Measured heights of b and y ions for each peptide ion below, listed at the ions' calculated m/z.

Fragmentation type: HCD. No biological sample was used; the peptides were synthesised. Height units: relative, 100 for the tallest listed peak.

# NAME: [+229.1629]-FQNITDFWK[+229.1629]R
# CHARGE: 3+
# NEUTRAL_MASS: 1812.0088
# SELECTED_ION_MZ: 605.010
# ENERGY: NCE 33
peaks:
m_z 175.119 height 7 ann y1
m_z 359.732 height 2 ann y3^2+
m_z 377.239 height 4 ann b1
m_z 433.266 height 100 ann y4^2+
m_z 490.779 height 2 ann y5^2+
m_z 505.297 height 4 ann b2
m_z 541.303 height 1 ann y6^2+
m_z 597.845 height 1 ann y7^2+
m_z 619.340 height 10 ann b3
m_z 654.867 height 3 ann y8^2+
m_z 718.896 height 4 ann y9^2+
m_z 732.424 height 3 ann b4
m_z 819.956 height 7 ann b9^2+
m_z 948.499 height 21 ann b6
m_z 1095.567 height 1 ann b7

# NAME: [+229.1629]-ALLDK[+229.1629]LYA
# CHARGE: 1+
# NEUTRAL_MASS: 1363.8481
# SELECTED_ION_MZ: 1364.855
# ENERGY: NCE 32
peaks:
m_z 301.207 height 14 ann b1
m_z 414.291 height 27 ann b2
m_z 527.375 height 23 ann b3
m_z 642.402 height 84 ann b4
m_z 723.460 height 100 ann y4
m_z 838.487 height 23 ann y5
m_z 951.571 height 17 ann y6
m_z 999.660 height 96 ann b5
m_z 1064.655 height 23 ann y7
m_z 1112.744 height 93 ann b6
m_z 1275.808 height 48 ann b7

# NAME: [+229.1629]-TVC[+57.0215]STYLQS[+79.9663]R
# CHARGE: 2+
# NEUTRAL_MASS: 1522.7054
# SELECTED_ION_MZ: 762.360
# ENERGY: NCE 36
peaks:
m_z 175.119 height 87 ann y1
m_z 331.218 height 100 ann b1
m_z 430.286 height 56 ann b2
m_z 590.317 height 31 ann b3
m_z 677.349 height 47 ann b4
m_z 778.397 height 88 ann b5
m_z 941.460 height 55 ann b6
m_z 1054.544 height 22 ann b7

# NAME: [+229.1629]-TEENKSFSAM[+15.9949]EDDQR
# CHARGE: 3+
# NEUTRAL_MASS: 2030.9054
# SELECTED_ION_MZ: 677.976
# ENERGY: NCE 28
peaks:
m_z 303.178 height 100 ann y2
m_z 459.740 height 20 ann b6^2+
m_z 533.274 height 20 ann b7^2+
m_z 589.303 height 20 ann b3
m_z 662.274 height 10 ann y5
m_z 703.346 height 20 ann b4
m_z 807.861 height 10 ann b12^2+
m_z 809.309 height 10 ann y6
m_z 831.441 height 10 ann b5
m_z 865.375 height 60 ann b13^2+
m_z 880.346 height 10 ann y7
m_z 967.379 height 20 ann y8
m_z 1114.447 height 10 ann y9

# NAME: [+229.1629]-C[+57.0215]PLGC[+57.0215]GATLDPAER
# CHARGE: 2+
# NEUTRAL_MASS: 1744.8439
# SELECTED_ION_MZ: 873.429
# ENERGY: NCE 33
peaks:
m_z 175.119 height 11 ann y1
m_z 304.162 height 1 ann y2
m_z 390.201 height 24 ann b1
m_z 472.251 height 100 ann y4
m_z 487.254 height 1 ann b2
m_z 600.338 height 5 ann b3
m_z 657.359 height 2 ann b4
m_z 678.832 height 2 ann y13^2+
m_z 801.410 height 1 ann y7
m_z 817.390 height 3 ann b5
m_z 874.411 height 5 ann b6
m_z 929.469 height 2 ann y9
m_z 945.448 height 2 ann b7
m_z 1046.496 height 2 ann b8
m_z 1146.521 height 2 ann y11
m_z 1159.580 height 2 ann b9
m_z 1274.607 height 20 ann b10
m_z 1356.658 height 7 ann y13

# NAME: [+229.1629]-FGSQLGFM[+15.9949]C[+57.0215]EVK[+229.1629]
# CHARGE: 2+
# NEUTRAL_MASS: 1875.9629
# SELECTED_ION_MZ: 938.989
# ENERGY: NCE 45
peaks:
m_z 376.276 height 82 ann y1
m_z 377.239 height 53 ann b1
m_z 434.260 height 44 ann b2
m_z 475.344 height 41 ann y2
m_z 521.292 height 66 ann b3
m_z 604.387 height 23 ann y3
m_z 649.351 height 100 ann b4
m_z 762.435 height 34 ann b5
m_z 764.417 height 16 ann y4
m_z 819.456 height 54 ann b6
m_z 966.525 height 19 ann b7

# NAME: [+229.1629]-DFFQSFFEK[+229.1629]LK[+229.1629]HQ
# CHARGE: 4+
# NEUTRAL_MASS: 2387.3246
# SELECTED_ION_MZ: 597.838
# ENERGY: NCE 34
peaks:
m_z 147.076 height 17 ann y1
m_z 284.135 height 33 ann y2
m_z 345.197 height 21 ann b1
m_z 371.250 height 9 ann y5^3+
m_z 463.287 height 7 ann y7^3+
m_z 492.266 height 94 ann b2
m_z 512.310 height 9 ann y8^3+
m_z 541.320 height 10 ann y9^3+
m_z 556.371 height 26 ann y5^2+
m_z 620.893 height 46 ann y6^2+
m_z 639.334 height 87 ann b3
m_z 641.393 height 14 ann y3
m_z 694.427 height 100 ann y7^2+
m_z 702.406 height 57 ann b11^3+
m_z 748.092 height 17 ann b12^3+
m_z 767.393 height 34 ann b4
m_z 767.961 height 50 ann y8^2+
m_z 811.477 height 94 ann y9^2+
m_z 817.935 height 10 ann b9^2+
m_z 854.425 height 36 ann b5
m_z 874.477 height 9 ann b10^2+
m_z 875.506 height 14 ann y10^2+
m_z 1001.493 height 13 ann b6

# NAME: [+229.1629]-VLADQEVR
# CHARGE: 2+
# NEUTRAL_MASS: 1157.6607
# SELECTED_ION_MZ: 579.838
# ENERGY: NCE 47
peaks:
m_z 175.119 height 100 ann y1
m_z 274.187 height 95 ann y2
m_z 329.239 height 65 ann b1
m_z 442.323 height 47 ann b2
m_z 513.360 height 34 ann b3
m_z 531.289 height 61 ann y4
m_z 628.387 height 80 ann b4
m_z 646.315 height 4 ann y5
m_z 717.353 height 6 ann y6
m_z 756.445 height 18 ann b5
m_z 830.437 height 14 ann y7
m_z 885.488 height 7 ann b6

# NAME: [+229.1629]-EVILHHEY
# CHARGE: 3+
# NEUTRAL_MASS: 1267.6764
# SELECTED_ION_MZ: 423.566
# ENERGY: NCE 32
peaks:
m_z 182.081 height 11 ann y1
m_z 349.666 height 1 ann y5^2+
m_z 359.213 height 56 ann b1
m_z 411.258 height 4 ann b5^2+
m_z 448.183 height 30 ann y3
m_z 458.281 height 100 ann b2
m_z 479.787 height 5 ann b6^2+
m_z 544.309 height 4 ann b7^2+
m_z 571.365 height 49 ann b3
m_z 585.242 height 18 ann y4
m_z 684.449 height 35 ann b4
m_z 698.326 height 9 ann y5
m_z 811.410 height 2 ann y6
m_z 821.508 height 27 ann b5

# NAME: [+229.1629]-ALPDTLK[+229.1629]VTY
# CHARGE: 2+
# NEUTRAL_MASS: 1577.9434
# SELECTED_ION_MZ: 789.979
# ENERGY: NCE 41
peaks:
m_z 283.129 height 1 ann y2
m_z 301.207 height 100 ann b1
m_z 414.291 height 55 ann b2
m_z 511.344 height 1 ann b3
m_z 583.337 height 1 ann y8^2+
m_z 599.384 height 19 ann b7^2+
m_z 626.371 height 28 ann b4
m_z 648.918 height 5 ann b8^2+
m_z 699.442 height 4 ann b9^2+
m_z 727.419 height 14 ann b5
m_z 739.455 height 14 ann y4
m_z 840.503 height 10 ann b6
m_z 852.539 height 5 ann y5
m_z 953.587 height 11 ann y6
m_z 1068.614 height 3 ann y7
m_z 1165.667 height 17 ann y8
m_z 1278.751 height 3 ann y9

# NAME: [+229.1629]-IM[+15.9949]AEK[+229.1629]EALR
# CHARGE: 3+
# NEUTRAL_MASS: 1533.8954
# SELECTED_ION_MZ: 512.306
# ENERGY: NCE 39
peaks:
m_z 175.119 height 100 ann y1
m_z 288.203 height 6 ann y2
m_z 343.254 height 27 ann b1
m_z 359.240 height 31 ann y3
m_z 423.274 height 28 ann y5^2+
m_z 487.795 height 3 ann y6^2+
m_z 488.283 height 9 ann y4
m_z 490.290 height 9 ann b2
m_z 523.314 height 23 ann y7^2+
m_z 524.317 height 14 ann b5^2+
m_z 588.839 height 29 ann b6^2+
m_z 596.831 height 4 ann y8^2+
m_z 624.357 height 22 ann b7^2+
m_z 680.899 height 11 ann b8^2+

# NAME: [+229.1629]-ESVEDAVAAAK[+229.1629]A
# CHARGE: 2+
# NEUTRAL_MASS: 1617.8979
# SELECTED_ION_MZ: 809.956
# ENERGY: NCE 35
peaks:
m_z 359.213 height 66 ann b1
m_z 446.245 height 40 ann b2
m_z 447.313 height 38 ann y2
m_z 518.350 height 49 ann y3
m_z 545.313 height 29 ann b3
m_z 589.387 height 38 ann y4
m_z 660.424 height 51 ann y5
m_z 674.356 height 32 ann b4
m_z 759.493 height 20 ann y6
m_z 765.432 height 26 ann b11^2+
m_z 789.383 height 100 ann b5
m_z 830.530 height 47 ann y7
m_z 860.420 height 50 ann b6
m_z 945.557 height 17 ann y8
m_z 959.488 height 47 ann b7
m_z 1030.525 height 40 ann b8
m_z 1074.599 height 21 ann y9
m_z 1101.562 height 28 ann b9
m_z 1172.600 height 23 ann b10
m_z 1260.700 height 17 ann y11

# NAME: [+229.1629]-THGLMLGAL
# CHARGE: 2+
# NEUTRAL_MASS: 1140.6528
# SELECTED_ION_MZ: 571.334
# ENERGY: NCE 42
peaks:
m_z 132.102 height 20 ann y1
m_z 203.139 height 9 ann y2
m_z 260.160 height 3 ann y3
m_z 319.695 height 100 ann b4^2+
m_z 331.218 height 9 ann b1
m_z 385.215 height 23 ann b5^2+
m_z 468.277 height 10 ann b2
m_z 470.268 height 4 ann b7^2+
m_z 525.298 height 77 ann b3
m_z 638.382 height 60 ann b4
m_z 769.423 height 25 ann b5
m_z 882.507 height 3 ann b6
m_z 939.528 height 3 ann b7

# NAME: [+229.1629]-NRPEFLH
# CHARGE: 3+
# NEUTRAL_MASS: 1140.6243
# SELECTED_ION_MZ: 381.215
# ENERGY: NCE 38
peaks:
m_z 156.077 height 95 ann y1
m_z 250.661 height 11 ann b2^2+
m_z 269.161 height 6 ann y2
m_z 299.187 height 5 ann b3^2+
m_z 321.666 height 1 ann y5^2+
m_z 344.213 height 10 ann b1
m_z 363.708 height 100 ann b4^2+
m_z 416.229 height 3 ann y3
m_z 437.243 height 21 ann b5^2+
m_z 493.785 height 4 ann b6^2+
m_z 500.314 height 3 ann b2
m_z 545.272 height 1 ann y4
m_z 726.410 height 7 ann b4
m_z 873.478 height 4 ann b5